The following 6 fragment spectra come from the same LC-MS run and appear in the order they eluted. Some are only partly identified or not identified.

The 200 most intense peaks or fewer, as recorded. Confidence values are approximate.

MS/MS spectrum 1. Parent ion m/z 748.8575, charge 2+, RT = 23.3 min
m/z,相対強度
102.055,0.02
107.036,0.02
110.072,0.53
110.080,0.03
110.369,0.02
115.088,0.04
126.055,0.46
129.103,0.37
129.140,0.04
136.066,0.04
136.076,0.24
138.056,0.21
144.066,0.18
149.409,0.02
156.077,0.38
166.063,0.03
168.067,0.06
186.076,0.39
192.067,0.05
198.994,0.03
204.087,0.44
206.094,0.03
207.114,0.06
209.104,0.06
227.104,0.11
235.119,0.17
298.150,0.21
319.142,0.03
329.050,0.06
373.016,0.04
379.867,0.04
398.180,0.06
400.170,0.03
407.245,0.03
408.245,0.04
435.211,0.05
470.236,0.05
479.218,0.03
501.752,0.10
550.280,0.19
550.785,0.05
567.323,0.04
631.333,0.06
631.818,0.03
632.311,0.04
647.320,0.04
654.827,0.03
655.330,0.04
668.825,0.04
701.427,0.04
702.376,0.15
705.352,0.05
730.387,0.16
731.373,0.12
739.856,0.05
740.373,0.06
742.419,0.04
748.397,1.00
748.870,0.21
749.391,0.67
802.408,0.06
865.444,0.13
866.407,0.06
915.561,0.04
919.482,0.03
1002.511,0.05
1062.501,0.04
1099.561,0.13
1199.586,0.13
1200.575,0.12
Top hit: AYYPHYAPVHHAA
P(correct): 99%
Fragment ions: 110.07 H immonium; 136.08 Y immonium; 207.11 a2; 298.15 y3; 398.18 b6++; 435.21 y4; 501.75 y9++; 550.28 y10++; 550.79 y10++ isotope; 631.33 y6; 631.82 y11++; 668.83 b11++; 702.38 y7; 739.86 prec-H2O++; 865.44 y8; 866.41 b7; 1002.51 y9; 1062.50 b9; 1099.56 y10; 1199.59 b10

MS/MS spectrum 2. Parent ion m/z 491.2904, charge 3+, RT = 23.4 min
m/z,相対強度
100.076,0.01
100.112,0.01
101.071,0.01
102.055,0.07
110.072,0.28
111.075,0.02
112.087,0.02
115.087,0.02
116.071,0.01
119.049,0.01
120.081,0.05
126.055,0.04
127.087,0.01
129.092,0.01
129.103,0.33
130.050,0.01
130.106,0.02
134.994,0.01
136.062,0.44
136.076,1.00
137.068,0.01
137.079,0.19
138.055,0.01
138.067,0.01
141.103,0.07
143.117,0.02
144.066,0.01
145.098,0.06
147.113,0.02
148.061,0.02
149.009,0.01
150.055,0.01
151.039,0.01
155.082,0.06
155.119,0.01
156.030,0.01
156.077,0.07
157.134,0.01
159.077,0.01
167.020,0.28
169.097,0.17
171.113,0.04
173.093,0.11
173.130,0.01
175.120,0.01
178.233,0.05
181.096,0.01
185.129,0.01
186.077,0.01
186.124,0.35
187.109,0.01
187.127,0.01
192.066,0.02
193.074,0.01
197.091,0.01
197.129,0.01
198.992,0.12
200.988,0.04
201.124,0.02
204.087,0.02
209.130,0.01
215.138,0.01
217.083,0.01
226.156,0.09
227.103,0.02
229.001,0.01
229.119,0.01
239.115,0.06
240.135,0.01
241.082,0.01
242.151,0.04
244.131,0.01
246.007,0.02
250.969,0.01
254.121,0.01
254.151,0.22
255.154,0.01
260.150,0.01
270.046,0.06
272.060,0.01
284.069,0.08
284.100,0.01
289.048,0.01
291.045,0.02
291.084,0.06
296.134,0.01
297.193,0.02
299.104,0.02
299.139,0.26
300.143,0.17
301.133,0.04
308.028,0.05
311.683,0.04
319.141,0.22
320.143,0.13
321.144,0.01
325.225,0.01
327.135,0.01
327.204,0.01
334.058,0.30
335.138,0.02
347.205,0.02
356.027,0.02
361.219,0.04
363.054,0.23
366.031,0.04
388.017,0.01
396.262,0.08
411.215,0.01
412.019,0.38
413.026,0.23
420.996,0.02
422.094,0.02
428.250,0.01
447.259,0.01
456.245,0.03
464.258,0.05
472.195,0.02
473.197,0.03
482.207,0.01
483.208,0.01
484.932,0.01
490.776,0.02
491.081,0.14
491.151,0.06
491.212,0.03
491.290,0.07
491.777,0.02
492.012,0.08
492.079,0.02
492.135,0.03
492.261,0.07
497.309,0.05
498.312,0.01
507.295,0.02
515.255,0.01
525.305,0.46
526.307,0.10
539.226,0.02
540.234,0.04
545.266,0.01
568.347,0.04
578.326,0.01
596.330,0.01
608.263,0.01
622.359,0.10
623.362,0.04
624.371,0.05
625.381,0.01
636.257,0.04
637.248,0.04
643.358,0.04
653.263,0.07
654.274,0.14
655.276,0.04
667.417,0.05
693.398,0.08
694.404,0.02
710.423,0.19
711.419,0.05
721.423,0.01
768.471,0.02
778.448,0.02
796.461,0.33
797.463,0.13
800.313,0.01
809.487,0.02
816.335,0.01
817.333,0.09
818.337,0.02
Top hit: TALVPPSLAPPPKSP
P(correct): 70%
Runners-up: something unlisted 30%
Fragment ions: 116.07 y1; 145.10 a2; 155.08 b2-H2O; 173.09 b2; 254.15 y5-H2O++; 311.68 y6++; 347.21 y7++; 428.25 y4; 447.26 y9++; 491.29 prec+++; 507.30 y5-H2O; 525.31 y5; 526.31 y5 isotope; 622.36 y6; 623.36 y6 isotope; 693.40 y7; 694.40 y7 isotope

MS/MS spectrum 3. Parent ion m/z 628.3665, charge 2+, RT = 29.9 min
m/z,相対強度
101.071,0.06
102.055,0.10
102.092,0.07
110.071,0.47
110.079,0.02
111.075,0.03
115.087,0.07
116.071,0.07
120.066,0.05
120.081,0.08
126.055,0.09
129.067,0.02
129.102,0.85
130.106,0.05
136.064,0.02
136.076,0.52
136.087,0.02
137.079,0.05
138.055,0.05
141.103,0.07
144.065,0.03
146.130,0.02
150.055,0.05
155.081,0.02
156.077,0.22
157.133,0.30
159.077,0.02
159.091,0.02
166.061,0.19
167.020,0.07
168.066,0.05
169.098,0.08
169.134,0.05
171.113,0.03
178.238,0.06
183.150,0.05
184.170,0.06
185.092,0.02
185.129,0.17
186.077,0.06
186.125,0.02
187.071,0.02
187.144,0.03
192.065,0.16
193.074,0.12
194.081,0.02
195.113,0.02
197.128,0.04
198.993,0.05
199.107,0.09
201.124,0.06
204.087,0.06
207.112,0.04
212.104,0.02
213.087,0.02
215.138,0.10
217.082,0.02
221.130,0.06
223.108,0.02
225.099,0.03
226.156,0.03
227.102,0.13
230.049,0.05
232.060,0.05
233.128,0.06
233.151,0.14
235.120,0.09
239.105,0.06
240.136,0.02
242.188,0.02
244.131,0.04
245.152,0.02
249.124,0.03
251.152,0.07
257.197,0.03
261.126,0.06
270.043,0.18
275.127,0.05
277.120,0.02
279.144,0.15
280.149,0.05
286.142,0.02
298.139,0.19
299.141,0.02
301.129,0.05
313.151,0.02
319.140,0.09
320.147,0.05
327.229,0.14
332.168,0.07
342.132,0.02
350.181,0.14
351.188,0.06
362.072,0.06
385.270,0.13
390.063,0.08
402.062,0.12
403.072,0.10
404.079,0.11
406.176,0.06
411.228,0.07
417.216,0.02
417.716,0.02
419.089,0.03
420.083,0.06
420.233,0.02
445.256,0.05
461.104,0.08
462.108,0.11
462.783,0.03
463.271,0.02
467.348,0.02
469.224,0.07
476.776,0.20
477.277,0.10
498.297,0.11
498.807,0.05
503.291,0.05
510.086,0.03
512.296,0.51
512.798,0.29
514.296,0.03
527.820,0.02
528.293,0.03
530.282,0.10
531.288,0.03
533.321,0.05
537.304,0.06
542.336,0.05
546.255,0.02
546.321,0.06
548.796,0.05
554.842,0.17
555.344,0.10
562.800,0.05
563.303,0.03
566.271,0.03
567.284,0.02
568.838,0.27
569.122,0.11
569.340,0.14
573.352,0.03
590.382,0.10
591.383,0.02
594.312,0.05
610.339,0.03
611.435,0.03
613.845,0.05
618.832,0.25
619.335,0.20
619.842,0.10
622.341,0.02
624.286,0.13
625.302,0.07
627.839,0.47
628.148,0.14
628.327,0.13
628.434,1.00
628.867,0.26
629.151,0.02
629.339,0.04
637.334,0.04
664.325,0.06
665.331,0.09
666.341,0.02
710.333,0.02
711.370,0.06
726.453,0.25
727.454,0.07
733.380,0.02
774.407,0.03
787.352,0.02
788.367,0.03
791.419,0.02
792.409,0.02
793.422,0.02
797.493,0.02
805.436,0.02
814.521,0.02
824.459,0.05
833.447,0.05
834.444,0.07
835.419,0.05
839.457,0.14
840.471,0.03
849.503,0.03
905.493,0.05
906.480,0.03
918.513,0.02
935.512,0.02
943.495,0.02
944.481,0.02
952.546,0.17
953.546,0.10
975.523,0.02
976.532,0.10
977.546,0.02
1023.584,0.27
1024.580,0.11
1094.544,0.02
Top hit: ALKKGLDPEALT
P(correct): 85%
Runners-up: something unlisted 15%
Fragment ions: 102.06 y1-H2O; 120.07 y1; 157.13 a2; 185.13 b2; 215.14 y2-H2O; 233.15 y2; 286.14 int(GLD); 298.14 int(PEA); 299.14 int(PEA) isotope; 342.13 int(DPE); 476.78 b9++; 477.28 b9++ isotope; 503.29 b10-H2O++; 512.30 b10++; 512.80 b10++ isotope; 530.28 y5; 531.29 y5 isotope; 568.84 b11++; 569.34 b11++ isotope; 726.45 b7; 727.45 b7 isotope; 935.51 b9-NH3; 952.55 b9; 953.55 b9 isotope; 1023.58 b10; 1024.58 b10 isotope

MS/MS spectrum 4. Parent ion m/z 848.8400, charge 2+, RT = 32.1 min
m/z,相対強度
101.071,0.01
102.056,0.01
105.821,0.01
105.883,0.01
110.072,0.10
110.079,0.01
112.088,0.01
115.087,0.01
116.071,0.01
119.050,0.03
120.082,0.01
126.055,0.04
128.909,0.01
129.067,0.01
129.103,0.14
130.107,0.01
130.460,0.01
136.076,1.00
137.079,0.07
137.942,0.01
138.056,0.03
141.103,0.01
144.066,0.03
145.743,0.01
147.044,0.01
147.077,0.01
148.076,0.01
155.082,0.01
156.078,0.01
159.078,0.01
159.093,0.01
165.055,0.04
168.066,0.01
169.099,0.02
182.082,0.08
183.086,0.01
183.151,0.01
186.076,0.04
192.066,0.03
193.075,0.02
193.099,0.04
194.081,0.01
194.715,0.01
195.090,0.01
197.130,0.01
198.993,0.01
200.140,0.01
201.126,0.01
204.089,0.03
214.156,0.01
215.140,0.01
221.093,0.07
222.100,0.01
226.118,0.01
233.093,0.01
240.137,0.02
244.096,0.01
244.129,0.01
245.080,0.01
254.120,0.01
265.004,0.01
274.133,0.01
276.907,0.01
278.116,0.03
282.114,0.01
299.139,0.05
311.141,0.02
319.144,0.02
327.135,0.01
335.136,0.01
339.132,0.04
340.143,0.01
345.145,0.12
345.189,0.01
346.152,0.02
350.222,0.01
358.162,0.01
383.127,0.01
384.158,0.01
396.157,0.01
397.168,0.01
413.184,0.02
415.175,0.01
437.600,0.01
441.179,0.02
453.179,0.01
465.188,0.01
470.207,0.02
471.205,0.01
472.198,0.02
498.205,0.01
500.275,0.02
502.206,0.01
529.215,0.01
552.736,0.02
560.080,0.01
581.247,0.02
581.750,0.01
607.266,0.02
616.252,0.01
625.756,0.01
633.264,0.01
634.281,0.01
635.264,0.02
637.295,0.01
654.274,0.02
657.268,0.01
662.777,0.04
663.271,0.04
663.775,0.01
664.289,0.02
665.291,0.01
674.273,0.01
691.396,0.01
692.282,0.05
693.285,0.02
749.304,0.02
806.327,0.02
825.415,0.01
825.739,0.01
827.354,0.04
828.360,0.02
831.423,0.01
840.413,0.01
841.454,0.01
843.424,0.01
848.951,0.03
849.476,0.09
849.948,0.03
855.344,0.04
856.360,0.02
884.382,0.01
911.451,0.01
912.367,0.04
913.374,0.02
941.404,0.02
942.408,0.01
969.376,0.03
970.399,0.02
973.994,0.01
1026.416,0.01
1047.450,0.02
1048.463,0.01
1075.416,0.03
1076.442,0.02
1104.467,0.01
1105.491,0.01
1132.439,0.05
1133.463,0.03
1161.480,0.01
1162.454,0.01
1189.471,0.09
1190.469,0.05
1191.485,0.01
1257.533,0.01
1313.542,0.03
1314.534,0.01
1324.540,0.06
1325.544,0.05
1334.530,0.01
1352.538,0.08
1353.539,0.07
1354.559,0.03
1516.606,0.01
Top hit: YGYGGYGHGYGGYYY
P(correct): 99%
Fragment ions: 110.07 H immonium; 136.08 Y immonium; 137.08 Y immonium isotope; 182.08 y1; 183.09 y1 isotope; 193.10 a2; 195.09 int(GH); 221.09 b2; 278.12 int(GYG); 327.14 y2-H2O; 335.14 int(GYGG); 345.15 y2; 384.16 b3; 413.18 a4; 415.18 int(GYGH); 441.18 b4; 470.21 a5; 498.21 b5; 529.22 b10-H2O++; 657.27 y12++; 749.30 b14-H2O++; 827.35 a8; 828.36 a8 isotope; 855.34 b8; 912.37 b9; 913.37 b9 isotope; 1161.48 a12; 1189.47 b12; 1190.47 b12 isotope; 1324.54 a13; 1325.54 a13 isotope; 1334.53 b13-H2O; 1352.54 b13; 1353.54 b13 isotope

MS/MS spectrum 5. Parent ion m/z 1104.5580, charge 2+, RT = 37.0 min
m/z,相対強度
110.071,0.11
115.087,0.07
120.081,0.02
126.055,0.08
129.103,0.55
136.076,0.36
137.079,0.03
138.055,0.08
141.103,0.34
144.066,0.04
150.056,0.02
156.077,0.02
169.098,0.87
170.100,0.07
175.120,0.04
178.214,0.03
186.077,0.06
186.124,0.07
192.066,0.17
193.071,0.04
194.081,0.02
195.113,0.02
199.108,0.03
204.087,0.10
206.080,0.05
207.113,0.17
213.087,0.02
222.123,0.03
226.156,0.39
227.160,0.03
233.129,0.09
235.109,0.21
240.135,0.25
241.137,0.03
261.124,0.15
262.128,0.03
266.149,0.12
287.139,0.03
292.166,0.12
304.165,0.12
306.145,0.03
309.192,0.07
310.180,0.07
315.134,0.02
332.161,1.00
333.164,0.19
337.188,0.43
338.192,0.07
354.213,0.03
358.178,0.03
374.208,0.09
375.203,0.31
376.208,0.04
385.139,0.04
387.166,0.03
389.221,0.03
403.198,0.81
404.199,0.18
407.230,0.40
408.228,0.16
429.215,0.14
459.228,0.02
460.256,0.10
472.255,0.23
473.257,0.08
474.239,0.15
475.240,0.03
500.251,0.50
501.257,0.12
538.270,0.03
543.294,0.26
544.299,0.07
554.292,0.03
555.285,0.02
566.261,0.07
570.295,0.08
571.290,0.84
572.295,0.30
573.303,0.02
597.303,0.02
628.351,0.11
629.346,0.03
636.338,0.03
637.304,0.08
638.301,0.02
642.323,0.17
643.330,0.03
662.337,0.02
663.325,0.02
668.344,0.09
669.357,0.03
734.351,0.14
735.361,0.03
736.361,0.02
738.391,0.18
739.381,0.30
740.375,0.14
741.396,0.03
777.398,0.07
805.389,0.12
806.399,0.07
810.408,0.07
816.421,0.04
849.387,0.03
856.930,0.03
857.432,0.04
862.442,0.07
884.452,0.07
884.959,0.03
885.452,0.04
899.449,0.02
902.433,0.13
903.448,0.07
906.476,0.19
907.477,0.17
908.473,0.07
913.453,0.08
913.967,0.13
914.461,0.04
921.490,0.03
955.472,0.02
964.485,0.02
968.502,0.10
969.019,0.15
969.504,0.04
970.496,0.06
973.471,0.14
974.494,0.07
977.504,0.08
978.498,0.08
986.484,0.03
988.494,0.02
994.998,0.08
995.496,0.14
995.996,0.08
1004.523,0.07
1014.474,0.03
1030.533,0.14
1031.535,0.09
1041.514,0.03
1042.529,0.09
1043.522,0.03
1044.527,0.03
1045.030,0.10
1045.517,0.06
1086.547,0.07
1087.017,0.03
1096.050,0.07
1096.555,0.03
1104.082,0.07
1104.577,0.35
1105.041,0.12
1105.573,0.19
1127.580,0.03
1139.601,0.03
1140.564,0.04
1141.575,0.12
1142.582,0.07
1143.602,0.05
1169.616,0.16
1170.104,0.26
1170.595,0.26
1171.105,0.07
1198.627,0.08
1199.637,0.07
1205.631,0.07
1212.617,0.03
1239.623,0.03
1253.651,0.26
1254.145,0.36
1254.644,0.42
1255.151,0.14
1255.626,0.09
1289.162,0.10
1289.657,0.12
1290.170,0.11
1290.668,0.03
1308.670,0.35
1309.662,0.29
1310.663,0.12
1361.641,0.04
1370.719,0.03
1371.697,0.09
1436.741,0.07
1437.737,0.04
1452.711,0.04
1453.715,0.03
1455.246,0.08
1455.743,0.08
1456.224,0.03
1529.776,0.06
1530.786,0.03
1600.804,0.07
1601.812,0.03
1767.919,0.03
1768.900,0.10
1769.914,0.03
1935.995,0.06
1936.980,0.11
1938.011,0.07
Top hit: no peptide assigned

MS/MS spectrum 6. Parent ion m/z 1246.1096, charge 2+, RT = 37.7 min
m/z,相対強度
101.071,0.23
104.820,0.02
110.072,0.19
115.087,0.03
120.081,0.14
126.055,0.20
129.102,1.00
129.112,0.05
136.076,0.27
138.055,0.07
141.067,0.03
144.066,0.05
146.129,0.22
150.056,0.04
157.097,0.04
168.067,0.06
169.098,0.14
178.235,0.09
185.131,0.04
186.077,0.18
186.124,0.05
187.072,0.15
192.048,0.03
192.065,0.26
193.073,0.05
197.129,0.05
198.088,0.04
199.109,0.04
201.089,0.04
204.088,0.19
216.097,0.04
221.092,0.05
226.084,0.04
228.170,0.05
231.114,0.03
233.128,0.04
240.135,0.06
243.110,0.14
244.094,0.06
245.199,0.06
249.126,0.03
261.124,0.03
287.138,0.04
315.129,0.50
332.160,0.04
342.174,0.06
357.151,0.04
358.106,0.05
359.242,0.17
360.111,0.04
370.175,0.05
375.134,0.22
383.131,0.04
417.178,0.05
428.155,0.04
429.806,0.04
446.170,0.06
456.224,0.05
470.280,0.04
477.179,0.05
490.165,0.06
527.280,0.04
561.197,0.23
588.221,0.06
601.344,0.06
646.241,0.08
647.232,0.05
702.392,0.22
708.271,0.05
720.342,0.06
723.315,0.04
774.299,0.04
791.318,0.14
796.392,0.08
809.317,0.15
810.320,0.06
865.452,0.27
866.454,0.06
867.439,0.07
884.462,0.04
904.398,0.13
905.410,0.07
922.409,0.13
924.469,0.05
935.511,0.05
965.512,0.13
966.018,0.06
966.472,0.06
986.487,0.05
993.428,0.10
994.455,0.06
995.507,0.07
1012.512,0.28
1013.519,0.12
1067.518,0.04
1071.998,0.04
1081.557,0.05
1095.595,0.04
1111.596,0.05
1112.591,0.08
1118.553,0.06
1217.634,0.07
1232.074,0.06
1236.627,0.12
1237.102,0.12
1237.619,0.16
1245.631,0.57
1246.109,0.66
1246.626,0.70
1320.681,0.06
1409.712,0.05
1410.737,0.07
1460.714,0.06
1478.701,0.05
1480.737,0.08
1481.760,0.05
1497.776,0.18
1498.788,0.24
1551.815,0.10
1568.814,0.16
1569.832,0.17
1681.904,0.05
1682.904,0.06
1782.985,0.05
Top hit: ADQMDFTLASGNKVFYTNQNVK
P(correct): 90%
Fragment ions: 101.07 Q immonium; 120.08 F immonium; 129.10 y1-H2O; 136.08 Y immonium; 187.07 b2; 198.09 int(ASG-H2O); 216.10 int(ASG); 228.17 y2-H2O; 287.14 a3; 315.13 b3; 357.15 int(NQN); 375.13 int(DQM); 428.16 b4-H2O; 446.17 b4; 456.22 int(NQNV); 490.17 int(DQMD); 561.20 b5; 708.27 b6; 791.32 b7-H2O; 809.32 b7; 810.32 b7 isotope; 904.40 b8-H2O; 905.41 b8-H2O isotope; 922.41 b8; 993.43 b9; 995.51 y8-H2O; 1112.59 y9; 1237.10 prec-H2O++; 1246.11 prec++; 1460.71 b14-H2O; 1478.70 b14; 1480.74 y13-H2O; 1481.76 y13-NH3; 1498.79 y13; 1551.82 y14-H2O; 1569.83 y14; 1682.90 y15

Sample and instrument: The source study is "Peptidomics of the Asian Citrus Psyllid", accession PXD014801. Sample organism: Diaphorina citri. Note that the peptides were measured with no protease digestion. Instrument for these spectra: Orbitrap Fusion Lumos.